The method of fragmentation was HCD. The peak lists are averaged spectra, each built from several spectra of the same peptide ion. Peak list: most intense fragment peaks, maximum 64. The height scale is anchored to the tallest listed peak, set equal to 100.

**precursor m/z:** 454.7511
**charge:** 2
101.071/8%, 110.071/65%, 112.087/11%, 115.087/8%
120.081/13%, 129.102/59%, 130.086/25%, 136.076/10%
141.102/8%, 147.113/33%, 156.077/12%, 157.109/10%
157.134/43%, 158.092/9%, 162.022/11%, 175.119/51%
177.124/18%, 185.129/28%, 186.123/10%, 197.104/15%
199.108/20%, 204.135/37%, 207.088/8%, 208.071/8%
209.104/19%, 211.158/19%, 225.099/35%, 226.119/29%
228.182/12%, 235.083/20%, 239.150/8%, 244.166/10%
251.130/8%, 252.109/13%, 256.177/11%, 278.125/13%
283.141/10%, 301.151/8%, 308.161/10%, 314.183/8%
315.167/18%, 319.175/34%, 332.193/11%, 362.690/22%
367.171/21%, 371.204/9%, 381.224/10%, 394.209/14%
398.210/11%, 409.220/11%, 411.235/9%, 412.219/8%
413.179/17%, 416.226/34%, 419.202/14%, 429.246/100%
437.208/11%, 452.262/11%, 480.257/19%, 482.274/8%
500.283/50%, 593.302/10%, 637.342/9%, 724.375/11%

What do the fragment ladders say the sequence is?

In neutral form, the 2+ precursor at m/z 454.7511 has a mass of 907.488 Da.

The y ions, taken from the C-terminus, build up from water plus a proton (19.018):
y1 147.113: +128.095 = K
y2 204.135: +57.022 = G
y3 332.193: +128.058 = Q
y4 429.246: +97.053 = P
y5 500.283: +71.037 = A
y6 637.342: +137.059 = H
y7 724.375: +87.033 = S
From: last y ion; to: whole peptide (MH+); difference: 184.12 = possibly A + L/I

b fragments, read from the N-terminus, starting with one proton (1.007):
b2 185.129: +184.122 = possibly A + L/I
b4 409.220: +224.091 = possibly H + S
b5 480.257: +71.037 = A

Sequence with mass gaps: {184.122}SHAPQGK.

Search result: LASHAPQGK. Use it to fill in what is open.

Gap 184.122 -> LA (184.121)
Whole peptide: calculated 907.488 Da, measured 907.488.

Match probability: 0.99
Ion assignments: 101.071 imm(Q); 110.071 imm(H); 129.102 y1-H2O; 130.086 y1-NH3; 147.113 y1; 157.134 a2; 185.129 b2; 186.123 y2-H2O; 197.104 SH-CO internal; 204.135 y2; 207.088 SH-H2O internal; 209.104 HA internal; 225.099 SH internal; 226.119 PQ internal; 244.166 a3; 283.141 PQG internal; 314.183 y3-H2O; 315.167 y3-NH3; 319.175 y6²⁺; 332.193 y3; 362.690 y7²⁺; 367.171 ASHA internal; 381.224 a4; 398.210 y8²⁺; 409.220 b4; 411.235 y4-H2O; 412.219 y4-NH3; 429.246 y4; 452.262 a5; 480.257 b5; 500.283 y5; 637.342 y6; 724.375 y7